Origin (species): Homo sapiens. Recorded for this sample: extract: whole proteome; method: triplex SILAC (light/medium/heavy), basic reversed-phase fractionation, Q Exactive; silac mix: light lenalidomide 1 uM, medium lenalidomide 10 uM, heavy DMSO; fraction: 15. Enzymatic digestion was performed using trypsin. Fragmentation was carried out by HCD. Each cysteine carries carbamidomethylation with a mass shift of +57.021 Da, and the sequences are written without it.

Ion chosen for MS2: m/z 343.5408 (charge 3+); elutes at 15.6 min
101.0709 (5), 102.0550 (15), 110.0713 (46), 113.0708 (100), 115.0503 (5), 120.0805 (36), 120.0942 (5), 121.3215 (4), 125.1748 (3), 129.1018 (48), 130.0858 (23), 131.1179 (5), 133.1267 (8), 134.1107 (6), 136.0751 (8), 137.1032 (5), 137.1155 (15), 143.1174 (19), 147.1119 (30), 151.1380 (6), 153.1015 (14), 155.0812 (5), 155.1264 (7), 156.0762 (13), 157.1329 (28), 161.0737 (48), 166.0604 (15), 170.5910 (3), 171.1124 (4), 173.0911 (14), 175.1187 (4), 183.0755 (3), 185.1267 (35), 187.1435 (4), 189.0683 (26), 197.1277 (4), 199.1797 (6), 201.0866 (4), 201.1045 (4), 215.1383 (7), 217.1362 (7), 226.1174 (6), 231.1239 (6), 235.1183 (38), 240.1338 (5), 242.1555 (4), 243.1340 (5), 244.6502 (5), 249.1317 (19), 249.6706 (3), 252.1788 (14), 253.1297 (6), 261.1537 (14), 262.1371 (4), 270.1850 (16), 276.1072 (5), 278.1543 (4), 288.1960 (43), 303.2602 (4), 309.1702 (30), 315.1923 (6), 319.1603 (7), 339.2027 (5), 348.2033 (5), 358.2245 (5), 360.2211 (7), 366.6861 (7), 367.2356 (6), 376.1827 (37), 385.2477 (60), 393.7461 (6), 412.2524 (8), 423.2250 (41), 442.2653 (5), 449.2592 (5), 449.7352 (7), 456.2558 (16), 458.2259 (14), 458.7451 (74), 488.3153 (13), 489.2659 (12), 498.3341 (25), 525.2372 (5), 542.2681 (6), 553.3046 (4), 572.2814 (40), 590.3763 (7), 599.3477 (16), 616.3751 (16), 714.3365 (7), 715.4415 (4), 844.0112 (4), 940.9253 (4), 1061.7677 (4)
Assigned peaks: 147.1119 = y1 +K | 261.1537 = y2 +N | 360.2211 = y3 +V | 488.3153 = y4 +K | 616.3751 = y5 +Q | 715.4415 = y6 +V | 358.2245 = y6++ | 393.7461 = y7++ +A | 243.1340 = b2 +IE | 129.1018 = y1-H2O | 130.0858 = y1-NH3 | 599.3477 = y5-NH3 | 449.2592 = y8-H2O++ | 215.1383 = a2 | 101.0709 = imm(Q) | 102.0550 = imm(E)
Potential peptides:
#1 IEAVQKVNK | very likely
Mods: none
Calculated monoisotopic mass: 1027.6026 Da
Cleavages seen: 7 of 8
Residues the ladder does not order: I1-E2